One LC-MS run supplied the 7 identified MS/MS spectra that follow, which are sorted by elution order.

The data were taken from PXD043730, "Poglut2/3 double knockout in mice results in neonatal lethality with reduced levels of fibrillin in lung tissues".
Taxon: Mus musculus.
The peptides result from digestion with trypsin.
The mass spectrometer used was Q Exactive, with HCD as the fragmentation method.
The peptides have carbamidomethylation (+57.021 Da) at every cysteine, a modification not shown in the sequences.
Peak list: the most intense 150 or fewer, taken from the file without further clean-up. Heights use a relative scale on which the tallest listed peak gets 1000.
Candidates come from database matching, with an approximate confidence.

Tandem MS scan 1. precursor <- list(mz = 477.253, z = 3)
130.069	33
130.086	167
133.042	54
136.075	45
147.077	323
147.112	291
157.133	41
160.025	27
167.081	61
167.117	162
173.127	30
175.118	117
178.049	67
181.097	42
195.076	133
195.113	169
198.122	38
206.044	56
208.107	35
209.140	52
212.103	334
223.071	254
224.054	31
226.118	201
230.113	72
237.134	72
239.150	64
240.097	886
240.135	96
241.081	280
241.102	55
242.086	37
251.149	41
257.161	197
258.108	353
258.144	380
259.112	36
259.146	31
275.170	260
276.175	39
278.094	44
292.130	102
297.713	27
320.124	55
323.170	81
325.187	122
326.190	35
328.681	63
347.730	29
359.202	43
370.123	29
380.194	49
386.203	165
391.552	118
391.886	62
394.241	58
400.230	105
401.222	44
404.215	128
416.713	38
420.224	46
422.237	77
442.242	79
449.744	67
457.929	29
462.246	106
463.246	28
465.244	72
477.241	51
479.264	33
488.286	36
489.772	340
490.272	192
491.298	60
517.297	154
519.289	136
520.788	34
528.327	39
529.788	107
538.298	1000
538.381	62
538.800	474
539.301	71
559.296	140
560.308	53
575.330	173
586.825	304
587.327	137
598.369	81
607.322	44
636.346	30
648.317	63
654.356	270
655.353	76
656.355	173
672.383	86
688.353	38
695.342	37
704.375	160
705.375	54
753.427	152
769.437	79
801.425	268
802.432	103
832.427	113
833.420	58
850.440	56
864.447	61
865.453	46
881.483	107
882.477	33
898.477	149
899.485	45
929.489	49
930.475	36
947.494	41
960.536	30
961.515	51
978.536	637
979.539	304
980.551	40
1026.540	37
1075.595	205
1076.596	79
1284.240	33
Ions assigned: {"147.112": "y1 +K", "275.170": "y2 +Q", "404.215": "y3 +E", "517.297": "y4 +I", "654.356": "y5 +H", "753.427": "y6 +V", "881.483": "y7 +Q", "978.536": "y8 +P", "489.772": "y8^2", "1075.595": "y9 +P", "538.298": "y9^2", "359.202": "y9^3", "586.825": "y10^2 +P", "391.552": "y10^3", "258.108": "b2 +EQ", "1026.540": "b9", "130.086": "y1-17", "257.161": "y2-18", "258.144": "y2-17", "386.203": "y3-18", "636.346": "y5-18", "864.447": "y7-17", "960.536": "y8-18", "961.515": "y8-17", "529.788": "y9-17^2", "240.097": "b2-18", "241.081": "b2-17", "230.113": "a2", "167.117": "int. PP-28", "195.113": "int. PP", "198.122": "int. QP-28", "209.140": "int. VH-28", "226.118": "int. QP", "237.134": "int. VH", "251.149": "int. HI", "323.170": "int. QPP", "325.187": "int. PQV", "380.194": "int. HIE", "420.224": "int. QPPP", "422.237": "int. PPQV", "462.246": "int. PQVH", "479.264": "int. VHIE", "519.289": "int. PPPQV", "559.296": "int. PPQVH", "575.330": "int. PQVHI", "656.355": "int. PPPQVH", "672.383": "int. PPQVHI", "704.375": "int. PQVHIE", "241.102": "b2-18 isotope", "242.086": "b2-17 isotope", "259.112": "b2 isotope", "259.146": "y2-17 isotope", "276.175": "y2 isotope", "326.190": "int. PQV isotope", "391.886": "y10^3 isotope", "463.246": "int. PQVH isotope", "490.272": "y8^2 isotope", "538.800": "y9^2 isotope", "539.301": "y9^2 2nd isotope", "587.327": "y10^2 isotope", "705.375": "int. PQVHIE isotope", "865.453": "y7-17 isotope", "979.539": "y8 isotope", "980.551": "y8 2nd isotope", "1076.596": "y9 isotope"}
Best hit: EQPPPQVHIEQK [0.99]
Formula: C63H100N18O20
Backbone bonds with an ion: 10 of 11
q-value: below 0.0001
Looks chimeric with: RGLDVNKCEIAR, charge 3, m/z 477.59; its peaks: y1 175.118, b4 442.242, y4 488.286, y5 648.317, b6 655.353

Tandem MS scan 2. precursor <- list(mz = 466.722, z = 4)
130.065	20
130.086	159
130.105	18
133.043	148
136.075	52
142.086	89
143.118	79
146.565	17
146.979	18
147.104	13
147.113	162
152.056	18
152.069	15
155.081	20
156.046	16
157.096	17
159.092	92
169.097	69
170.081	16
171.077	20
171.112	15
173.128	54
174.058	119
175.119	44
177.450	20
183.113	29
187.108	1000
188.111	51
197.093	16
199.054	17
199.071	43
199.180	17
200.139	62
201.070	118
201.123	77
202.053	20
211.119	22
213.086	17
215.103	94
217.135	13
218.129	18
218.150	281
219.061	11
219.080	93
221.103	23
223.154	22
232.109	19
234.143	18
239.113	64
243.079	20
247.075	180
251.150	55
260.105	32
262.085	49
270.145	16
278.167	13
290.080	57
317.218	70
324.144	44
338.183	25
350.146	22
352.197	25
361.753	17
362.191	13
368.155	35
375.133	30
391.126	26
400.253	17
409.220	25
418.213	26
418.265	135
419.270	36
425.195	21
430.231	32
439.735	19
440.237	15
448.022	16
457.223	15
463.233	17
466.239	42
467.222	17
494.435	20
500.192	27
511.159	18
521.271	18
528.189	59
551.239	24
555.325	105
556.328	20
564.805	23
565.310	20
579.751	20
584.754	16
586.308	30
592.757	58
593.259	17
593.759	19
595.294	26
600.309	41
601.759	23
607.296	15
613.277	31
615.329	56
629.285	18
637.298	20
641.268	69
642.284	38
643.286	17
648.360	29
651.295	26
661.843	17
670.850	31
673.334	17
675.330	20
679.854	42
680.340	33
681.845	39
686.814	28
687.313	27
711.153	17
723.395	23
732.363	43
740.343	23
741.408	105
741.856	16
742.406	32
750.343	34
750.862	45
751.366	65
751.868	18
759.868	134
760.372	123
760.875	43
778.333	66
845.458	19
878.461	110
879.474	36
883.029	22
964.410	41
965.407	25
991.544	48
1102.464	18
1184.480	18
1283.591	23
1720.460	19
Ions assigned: {"147.113": "y1 +K", "218.150": "y2 +A", "317.218": "y3 +V", "418.265": "y4 +T", "555.325": "y5 +H", "278.167": "y5^2", "741.408": "y6 +W", "878.461": "y7 +H", "439.735": "y7^2", "991.544": "y8 +L", "564.805": "y9^2 +H", "615.329": "y10^2 +T", "679.854": "y11^2 +E", "759.868": "y12^2 +C", "247.075": "b2 +MD", "130.086": "y1-17", "200.139": "y2-18", "201.123": "y2-17", "400.253": "y4-18", "723.395": "y6-18", "670.850": "y11-18^2", "750.862": "y12-18^2", "219.080": "a2", "338.183": "int. HTV", "350.146": "int. ETH-18", "352.197": "int. THL", "368.155": "int. ETH", "375.133": "int. DVC", "391.126": "int. CET", "409.220": "int. HTVA", "425.195": "int. WHT", "528.189": "int. CETH", "133.043": "imm. C(cam)", "159.092": "imm. W", "419.270": "y4 isotope", "440.237": "y7^2 isotope", "556.328": "y5 isotope", "565.310": "y9^2 isotope", "742.406": "y6 isotope", "751.366": "y12-18^2 isotope", "751.868": "y12-18^2 2nd isotope", "760.372": "y12^2 isotope", "760.875": "y12^2 2nd isotope"}
Best hit: MDVCETHLHWHTVAK [0.99]
Formula: C81H122N24O23S2
Backbone bonds with an ion: 13 of 14
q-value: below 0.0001

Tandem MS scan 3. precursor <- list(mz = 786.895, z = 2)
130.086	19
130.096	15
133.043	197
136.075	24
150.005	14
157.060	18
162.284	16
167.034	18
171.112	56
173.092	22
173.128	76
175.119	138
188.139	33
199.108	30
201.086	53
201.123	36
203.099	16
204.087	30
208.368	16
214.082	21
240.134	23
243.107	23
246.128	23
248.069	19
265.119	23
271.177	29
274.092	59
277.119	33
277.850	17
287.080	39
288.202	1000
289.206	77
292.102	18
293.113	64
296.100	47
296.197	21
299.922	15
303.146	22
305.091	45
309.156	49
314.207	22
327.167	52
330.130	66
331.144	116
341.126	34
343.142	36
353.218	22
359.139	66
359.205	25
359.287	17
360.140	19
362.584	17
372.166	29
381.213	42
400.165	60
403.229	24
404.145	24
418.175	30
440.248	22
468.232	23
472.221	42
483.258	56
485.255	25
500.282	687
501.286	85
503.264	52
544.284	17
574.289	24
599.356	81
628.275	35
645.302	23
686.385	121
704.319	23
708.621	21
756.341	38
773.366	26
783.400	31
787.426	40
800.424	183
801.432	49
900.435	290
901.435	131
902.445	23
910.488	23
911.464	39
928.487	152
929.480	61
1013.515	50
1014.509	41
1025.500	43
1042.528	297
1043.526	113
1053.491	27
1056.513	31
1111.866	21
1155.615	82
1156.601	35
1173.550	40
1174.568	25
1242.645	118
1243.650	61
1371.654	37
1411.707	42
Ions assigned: {"175.119": "y1 +R", "288.202": "y2 +I", "403.229": "y3 +D", "500.282": "y4 +P", "599.356": "y5 +V", "686.385": "y6 +S", "800.424": "y7 +N", "928.487": "y8 +Q", "1042.528": "y9 +N", "1155.615": "y10 +L", "1242.645": "y11 +S", "171.112": "b2 +LG", "331.144": "b3 +C", "418.175": "b4 +S", "645.302": "b6 +LN", "773.366": "b7 +Q", "271.177": "y2-17", "483.258": "y4-17", "783.400": "y7-17", "910.488": "y8-18", "911.464": "y8-17", "1025.500": "y9-17", "400.165": "b4-18", "628.275": "b6-17", "756.341": "b7-17", "303.146": "a3", "243.107": "int. NQ", "248.069": "int. CS", "287.080": "int. GCS-18", "305.091": "int. GCS", "133.043": "imm. C(cam)", "289.206": "y2 isotope", "501.286": "y4 isotope", "801.432": "y7 isotope", "1043.526": "y9 isotope", "1243.650": "y11 isotope"}
Best hit: LGCSLNQNSVPDIR [0.99]
Formula: C64H109N21O23S
Backbone bonds with an ion: 12 of 13
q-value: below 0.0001
Looks chimeric with: SLPTCLPVCGQPSR, charge 2, m/z 786.39; its peaks: b2 201.123, y3 359.205, y5 544.284, y6 704.319, y8 900.435, y9 1013.515, y10 1173.550, y12 1371.654

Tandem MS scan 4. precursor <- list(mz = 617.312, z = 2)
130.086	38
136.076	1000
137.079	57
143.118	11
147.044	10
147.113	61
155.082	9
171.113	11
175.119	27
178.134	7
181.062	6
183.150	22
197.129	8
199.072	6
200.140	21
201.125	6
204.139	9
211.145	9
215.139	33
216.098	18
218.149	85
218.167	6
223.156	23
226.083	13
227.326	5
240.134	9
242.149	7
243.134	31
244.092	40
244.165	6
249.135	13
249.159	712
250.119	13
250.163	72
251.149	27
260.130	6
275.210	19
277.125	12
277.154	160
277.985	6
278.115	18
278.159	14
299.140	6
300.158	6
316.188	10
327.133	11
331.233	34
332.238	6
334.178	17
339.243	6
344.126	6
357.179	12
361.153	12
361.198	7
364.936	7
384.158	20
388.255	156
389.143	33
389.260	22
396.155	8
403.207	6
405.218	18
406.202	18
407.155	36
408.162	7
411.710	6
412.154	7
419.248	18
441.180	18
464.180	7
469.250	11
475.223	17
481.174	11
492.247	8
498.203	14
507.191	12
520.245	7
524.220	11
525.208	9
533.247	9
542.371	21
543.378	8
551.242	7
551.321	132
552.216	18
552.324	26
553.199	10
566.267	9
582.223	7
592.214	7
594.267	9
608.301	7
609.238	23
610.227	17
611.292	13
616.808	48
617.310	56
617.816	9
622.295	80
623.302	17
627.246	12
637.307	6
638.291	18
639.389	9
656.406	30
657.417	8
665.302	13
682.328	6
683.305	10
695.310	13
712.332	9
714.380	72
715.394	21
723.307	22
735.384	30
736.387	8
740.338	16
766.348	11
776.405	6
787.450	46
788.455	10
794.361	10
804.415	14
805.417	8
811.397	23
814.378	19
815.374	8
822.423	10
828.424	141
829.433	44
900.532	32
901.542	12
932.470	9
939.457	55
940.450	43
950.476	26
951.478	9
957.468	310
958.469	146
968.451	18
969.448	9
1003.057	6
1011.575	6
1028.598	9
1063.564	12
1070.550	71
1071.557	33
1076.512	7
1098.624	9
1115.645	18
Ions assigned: {"147.113": "y1 +K", "218.149": "y2 +A", "331.233": "y3 +L", "388.255": "y4 +G", "551.321": "y5 +Y", "714.380": "y6 +Y", "828.424": "y7 +N", "957.468": "y8 +E", "1070.550": "y9 +L", "277.154": "b2 +YL", "520.245": "b4 +EN", "683.305": "b5 +Y", "130.086": "y1-17", "200.140": "y2-18", "201.125": "y2-17", "811.397": "y7-17", "939.457": "y8-18", "249.159": "a2", "492.247": "a4", "608.301": "precursor-18^2", "617.310": "precursor^2", "143.118": "int. GL-28", "171.113": "int. GL", "215.139": "int. LE-28", "216.098": "int. EN-28", "226.083": "int. EN-18", "242.149": "int. GLA", "243.134": "int. LE", "244.092": "int. EN", "250.119": "int. NY-28", "278.115": "int. NY", "299.140": "int. YY-28", "327.133": "int. YY", "334.178": "int. YGL", "357.179": "int. LEN", "384.158": "int. YYG", "389.143": "int. ENY-18", "407.155": "int. ENY", "441.180": "int. NYY", "136.076": "imm. Y", "137.079": "imm. Y isotope", "250.163": "a2 isotope", "278.159": "b2 isotope", "332.238": "y3 isotope", "389.260": "y4 isotope", "408.162": "int. ENY isotope", "552.324": "y5 isotope", "617.816": "precursor^2 isotope", "829.433": "y7 isotope", "958.469": "y8 isotope", "1071.557": "y9 isotope"}
Best hit: YLENYYGLAK [0.99]
Formula: C59H84N12O17
Backbone bonds with an ion: 9 of 9
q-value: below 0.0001
Looks chimeric with: HLQGDALSQLMNGPIKK, charge 3, m/z 617.34; its peaks: b2 251.149, y2 275.210, b6 622.295, y6 656.406, y7 787.450, y8 900.532

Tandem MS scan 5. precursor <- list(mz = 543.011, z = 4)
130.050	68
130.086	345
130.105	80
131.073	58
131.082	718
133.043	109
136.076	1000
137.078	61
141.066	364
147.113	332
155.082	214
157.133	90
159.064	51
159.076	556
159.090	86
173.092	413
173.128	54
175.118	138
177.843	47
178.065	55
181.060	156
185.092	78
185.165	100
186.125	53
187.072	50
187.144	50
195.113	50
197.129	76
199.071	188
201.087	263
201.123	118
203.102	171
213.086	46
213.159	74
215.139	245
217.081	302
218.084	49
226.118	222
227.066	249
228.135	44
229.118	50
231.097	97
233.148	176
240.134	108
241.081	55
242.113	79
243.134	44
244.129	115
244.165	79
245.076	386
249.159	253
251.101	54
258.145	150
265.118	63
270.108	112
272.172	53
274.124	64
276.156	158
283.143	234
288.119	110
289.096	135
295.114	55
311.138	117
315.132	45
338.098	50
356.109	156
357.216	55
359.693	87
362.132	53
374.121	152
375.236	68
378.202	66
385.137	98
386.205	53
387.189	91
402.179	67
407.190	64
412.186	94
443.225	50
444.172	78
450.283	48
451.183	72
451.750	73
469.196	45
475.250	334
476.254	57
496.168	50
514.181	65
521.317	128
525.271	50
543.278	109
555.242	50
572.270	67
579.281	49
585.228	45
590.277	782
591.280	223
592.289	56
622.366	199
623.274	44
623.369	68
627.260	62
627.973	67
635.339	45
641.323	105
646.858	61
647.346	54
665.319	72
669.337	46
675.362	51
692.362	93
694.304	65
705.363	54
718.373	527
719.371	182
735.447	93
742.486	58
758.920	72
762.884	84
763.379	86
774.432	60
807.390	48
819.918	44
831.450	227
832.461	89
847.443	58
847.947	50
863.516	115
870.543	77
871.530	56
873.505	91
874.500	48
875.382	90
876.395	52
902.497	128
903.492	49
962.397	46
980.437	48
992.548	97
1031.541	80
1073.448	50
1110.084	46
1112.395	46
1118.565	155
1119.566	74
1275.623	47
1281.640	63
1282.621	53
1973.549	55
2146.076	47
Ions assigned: {"147.113": "y1 +K", "276.156": "y2 +E", "475.250": "y4 +AQ", "590.277": "y5 +D", "718.373": "y6 +K", "359.693": "y6^2", "831.450": "y7 +L", "902.497": "y8 +A", "451.750": "y8^2", "1031.541": "y9 +E", "1118.565": "y10 +S", "1281.640": "y11 +Y", "641.323": "y11^2", "705.363": "y12^2 +K", "762.884": "y13^2 +D", "627.973": "y16^3 +DEL", "159.076": "b2 +GT", "288.119": "b3 +E", "130.086": "y1-17", "258.145": "y2-18", "386.205": "y3-18", "387.189": "y3-17", "572.270": "y5-18", "141.066": "b2-18", "270.108": "b3-18", "385.137": "b4-18", "514.181": "b5-18", "627.260": "b6-18", "131.082": "a2", "173.092": "int. EA-28", "187.072": "int. DA", "199.071": "int. SE-18", "201.087": "int. EA", "201.123": "int. LD-28", "203.102": "int. TE-28", "213.086": "int. TE-18", "215.139": "int. EL-28", "217.081": "int. SE", "227.066": "int. ED-18", "229.118": "int. LD", "231.097": "int. TE", "243.134": "int. EL", "244.129": "int. DK", "245.076": "int. ED", "251.101": "int. YS", "315.132": "int. DAQ", "356.109": "int. EDE-18", "357.216": "int. LDK", "374.121": "int. EDE", "407.190": "int. DKY", "443.225": "int. KDAQ", "444.172": "int. DAQE", "451.183": "int. YSEA", "136.076": "imm. Y", "137.078": "imm. Y isotope", "218.084": "int. SE isotope", "476.254": "y4 isotope", "591.280": "y5 isotope", "592.289": "y5 2nd isotope", "719.371": "y6 isotope", "763.379": "y13^2 isotope", "832.461": "y7 isotope", "903.492": "y8 isotope", "1119.566": "y10 isotope"}
Best hit: GTEDELDKYSEALKDAQEK [0.99]
Formula: C91H145N23O38
Backbone bonds with an ion: 14 of 18
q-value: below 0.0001

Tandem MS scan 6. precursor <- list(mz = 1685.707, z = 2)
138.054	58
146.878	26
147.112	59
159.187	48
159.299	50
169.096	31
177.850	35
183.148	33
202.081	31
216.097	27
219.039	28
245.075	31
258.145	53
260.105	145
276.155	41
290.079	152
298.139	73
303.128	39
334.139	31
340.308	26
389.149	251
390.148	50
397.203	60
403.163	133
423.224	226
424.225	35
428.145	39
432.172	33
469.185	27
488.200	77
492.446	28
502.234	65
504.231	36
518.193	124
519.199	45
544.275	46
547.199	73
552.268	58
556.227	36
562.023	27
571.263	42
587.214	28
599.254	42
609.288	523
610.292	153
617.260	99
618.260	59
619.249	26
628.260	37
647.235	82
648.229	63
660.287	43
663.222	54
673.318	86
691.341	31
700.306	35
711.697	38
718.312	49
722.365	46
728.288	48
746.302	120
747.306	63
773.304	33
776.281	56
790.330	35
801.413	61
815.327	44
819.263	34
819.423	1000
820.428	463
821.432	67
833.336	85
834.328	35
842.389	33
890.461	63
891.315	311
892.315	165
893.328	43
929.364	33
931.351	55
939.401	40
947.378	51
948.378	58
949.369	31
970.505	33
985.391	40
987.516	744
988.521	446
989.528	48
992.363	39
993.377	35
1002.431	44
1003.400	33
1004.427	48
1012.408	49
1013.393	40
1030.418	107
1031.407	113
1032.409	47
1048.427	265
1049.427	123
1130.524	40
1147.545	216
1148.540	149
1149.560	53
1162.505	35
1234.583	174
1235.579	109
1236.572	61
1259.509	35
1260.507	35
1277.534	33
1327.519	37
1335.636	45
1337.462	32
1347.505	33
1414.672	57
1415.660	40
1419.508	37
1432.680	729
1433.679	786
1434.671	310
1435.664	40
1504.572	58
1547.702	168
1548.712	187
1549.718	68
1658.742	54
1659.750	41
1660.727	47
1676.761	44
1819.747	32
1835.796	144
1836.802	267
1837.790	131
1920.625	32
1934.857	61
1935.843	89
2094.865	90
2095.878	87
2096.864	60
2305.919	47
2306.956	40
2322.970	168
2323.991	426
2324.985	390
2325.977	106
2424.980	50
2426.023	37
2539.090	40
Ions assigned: {"147.112": "y1 +K", "276.155": "y2 +E", "423.224": "y3 +F", "552.268": "y4 +E", "609.288": "y5 +G", "722.365": "y6 +I", "819.423": "y7 +P", "890.461": "y8 +A", "987.516": "y9 +P", "1147.545": "y10 +C", "1234.583": "y11 +S", "1335.636": "y12 +T", "1432.680": "y13 +P", "1547.702": "y14 +D", "1835.796": "y16 +CQ", "1934.857": "y17 +V", "2322.970": "y20 +PMC", "260.105": "b2 +VC", "389.149": "b3 +E", "502.234": "b4 +L", "617.260": "b5 +D", "746.302": "b6 +E", "833.336": "b7 +S", "947.378": "b8 +N", "1048.427": "b9 +T", "258.145": "y2-18", "801.413": "y7-18", "1130.524": "y10-17", "1414.672": "y13-18", "1658.742": "y15-17", "599.254": "b5-18", "728.288": "b6-18", "815.327": "b7-18", "929.364": "b8-18", "1030.418": "b9-18", "1031.407": "b9-17", "1419.508": "b12-17", "718.312": "a6", "169.096": "int. PA", "202.081": "int. SN", "216.097": "int. NT", "245.075": "int. DE", "290.079": "int. CE", "303.128": "int. SNT", "334.139": "int. GEF", "403.163": "int. CEL", "432.172": "int. ESNT", "488.200": "int. PMCV", "518.193": "int. CELD", "544.275": "int. PIGEF", "648.229": "int. PMCVC", "673.318": "int. PIGEFE", "390.148": "b3 isotope", "424.225": "y3 isotope", "519.199": "int. CELD isotope", "610.292": "y5 isotope", "618.260": "b5 isotope", "747.306": "b6 isotope", "820.428": "y7 isotope", "821.432": "y7 2nd isotope", "948.378": "b8 isotope", "988.521": "y9 isotope", "989.528": "y9 2nd isotope", "1032.409": "b9-17 isotope", "1049.427": "b9 isotope", "1148.540": "y10 isotope", "1235.579": "y11 isotope", "1236.572": "y11 2nd isotope", "1433.679": "y13 isotope", "1434.671": "y13 2nd isotope", "1435.664": "y13 3rd isotope", "1548.712": "y14 isotope", "1549.718": "y14 2nd isotope", "1659.750": "y15-17 isotope", "1836.802": "y16 isotope", "1837.790": "y16 2nd isotope", "2323.991": "y20 isotope", "2324.985": "y20 2nd isotope", "2325.977": "y20 3rd isotope"}
Best hit: VCELDESNTPMCVCQDPTSCPAPIGEFEK [0.99]
Formula: C138H216N36O52S5
Backbone bonds with an ion: 24 of 28
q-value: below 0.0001

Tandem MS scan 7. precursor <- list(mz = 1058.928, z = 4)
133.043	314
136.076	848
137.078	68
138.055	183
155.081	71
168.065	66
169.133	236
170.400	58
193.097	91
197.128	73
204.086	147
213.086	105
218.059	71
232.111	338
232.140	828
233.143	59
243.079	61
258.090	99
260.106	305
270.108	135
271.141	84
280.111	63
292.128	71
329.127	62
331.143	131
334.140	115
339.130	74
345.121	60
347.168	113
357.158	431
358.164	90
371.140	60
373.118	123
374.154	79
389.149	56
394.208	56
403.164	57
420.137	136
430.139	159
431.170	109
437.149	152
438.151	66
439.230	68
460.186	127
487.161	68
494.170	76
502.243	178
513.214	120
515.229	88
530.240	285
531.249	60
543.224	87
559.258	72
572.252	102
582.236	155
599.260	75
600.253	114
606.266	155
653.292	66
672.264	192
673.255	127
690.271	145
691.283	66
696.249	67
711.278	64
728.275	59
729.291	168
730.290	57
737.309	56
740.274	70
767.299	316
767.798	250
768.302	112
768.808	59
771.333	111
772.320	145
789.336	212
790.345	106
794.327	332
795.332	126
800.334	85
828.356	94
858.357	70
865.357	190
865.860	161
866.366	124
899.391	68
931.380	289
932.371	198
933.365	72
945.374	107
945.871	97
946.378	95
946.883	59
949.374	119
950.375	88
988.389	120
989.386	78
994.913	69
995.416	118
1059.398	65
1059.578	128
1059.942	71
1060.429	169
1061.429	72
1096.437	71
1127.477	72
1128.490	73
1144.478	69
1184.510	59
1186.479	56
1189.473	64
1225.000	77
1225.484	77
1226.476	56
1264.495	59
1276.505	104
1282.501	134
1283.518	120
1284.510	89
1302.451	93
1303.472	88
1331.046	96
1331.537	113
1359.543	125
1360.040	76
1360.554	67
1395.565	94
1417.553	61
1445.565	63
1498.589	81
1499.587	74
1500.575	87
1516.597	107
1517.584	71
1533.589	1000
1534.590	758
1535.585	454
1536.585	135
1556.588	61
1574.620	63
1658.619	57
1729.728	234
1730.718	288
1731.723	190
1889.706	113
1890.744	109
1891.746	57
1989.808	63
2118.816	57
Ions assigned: {"232.140": "y2 +GR", "347.168": "y3 +D", "606.266": "y5 +CV", "737.309": "y6 +M", "794.327": "y7 +G", "931.380": "y8 +H", "1189.473": "y10 +EE", "1276.505": "y11 +S", "1533.589": "y13 +PC", "767.299": "y13^2", "865.357": "y15^2 +PV", "945.374": "y16^2 +C", "994.913": "y17^2 +V", "1144.478": "y20^2 +GLE", "260.106": "b2 +CV", "374.154": "b3 +N", "431.170": "b4 +G", "530.240": "b5 +V", "690.271": "b6 +C", "789.336": "b7 +V", "949.374": "b8 +C", "1096.437": "b9 +F", "1225.484": "b10 +E", "1282.501": "b11 +G", "1445.565": "b12 +Y", "1516.597": "b13 +A", "513.214": "b5-17", "672.264": "b6-18", "771.333": "b7-18", "772.320": "b7-17", "1264.495": "b11-18", "1498.589": "b13-18", "1556.588": "b14-17", "133.043": "a1", "232.111": "a2", "502.243": "a5", "155.081": "int. GP", "169.133": "int. PV-28", "197.128": "int. PV", "213.086": "int. PD", "218.059": "int. CG", "258.090": "int. CP", "270.108": "int. GPD", "271.141": "int. VNG", "292.128": "int. GYA", "331.143": "int. CGL", "334.140": "int. FEG", "345.121": "int. PCS", "357.158": "int. VCP", "371.140": "int. EVC-18", "373.118": "int. PDC", "389.149": "int. EVC", "420.137": "int. CVC", "430.139": "int. GPDC", "437.149": "int. CFE", "460.186": "int. CGLE", "494.170": "int. CFEG", "543.224": "int. PDCGL", "136.076": "imm. Y", "137.078": "imm. Y isotope", "233.143": "y2 isotope", "358.164": "int. VCP isotope", "438.151": "int. CFE isotope", "767.798": "y13^2 isotope", "768.302": "y13^2 2nd isotope", "768.808": "y13^2 3rd isotope", "790.345": "b7 isotope", "795.332": "y7 isotope", "865.860": "y15^2 isotope", "866.366": "y15^2 2nd isotope", "945.871": "y16^2 isotope", "946.378": "y16^2 2nd isotope", "946.883": "y16^2 3rd isotope", "950.375": "b8 isotope", "995.416": "y17^2 isotope", "1226.476": "b10 isotope", "1499.587": "b13-18 isotope", "1534.590": "y13 isotope", "1535.585": "y13 2nd isotope", "1536.585": "y13 3rd isotope"}
Best hit: CVNGVCVCFEGYAGPDCGLEVCPVPCSEEHGMCVDGR [0.99]
Formula: C171H262N50O60S8
Backbone bonds with an ion: 25 of 36
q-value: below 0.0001